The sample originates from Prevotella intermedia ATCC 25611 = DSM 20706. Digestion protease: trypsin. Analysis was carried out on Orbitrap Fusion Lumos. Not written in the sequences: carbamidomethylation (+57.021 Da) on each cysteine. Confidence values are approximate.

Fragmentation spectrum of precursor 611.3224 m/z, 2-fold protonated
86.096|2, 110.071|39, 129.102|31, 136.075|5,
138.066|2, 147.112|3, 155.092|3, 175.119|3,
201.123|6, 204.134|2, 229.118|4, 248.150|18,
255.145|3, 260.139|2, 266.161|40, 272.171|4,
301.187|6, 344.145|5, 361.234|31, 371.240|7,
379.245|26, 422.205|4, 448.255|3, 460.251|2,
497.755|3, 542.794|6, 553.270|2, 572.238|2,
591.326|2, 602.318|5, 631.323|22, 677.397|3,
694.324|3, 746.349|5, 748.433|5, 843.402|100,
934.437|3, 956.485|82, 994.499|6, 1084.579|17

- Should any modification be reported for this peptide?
  No modification to report.

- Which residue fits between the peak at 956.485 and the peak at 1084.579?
  Gap: 128.094 | Match: lysine (K) | Residue mass: 128.095

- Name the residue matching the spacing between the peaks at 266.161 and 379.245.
  The two peaks differ by 113.084; this matches leucine or isoleucine (L/I), residue mass 113.084.

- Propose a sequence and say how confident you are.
  HKLPDMEVPR
Confidence: firm, 99%
Close rivals: n/a

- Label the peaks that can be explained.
  - y7, 843.402
- y8, 956.485
- b2, 266.161
- H immonium, 110.071
- b3-H2O, 361.234
- b3, 379.245
- y5, 631.323
- b2-H2O, 248.150
- y9, 1084.579
- y3, 371.240
- y9(2+), 542.794
- y6, 746.349
- prec-H2O(2+), 602.318
- y2, 272.171
- y7(2+), 422.205
- y2-NH3, 255.145
- y1, 175.119
- internal PDMEV, 572.238
- b5, 591.326
- L/I immonium, 86.096
Likely interfering peptide: VEDMATKFPGK, charge 2, m/z 611.81; its peaks: y1 147.112, y2 204.134, b2 229.118, y3 301.187, b3 344.145, y4 448.255, y6 677.397, y7 748.433, y9 994.499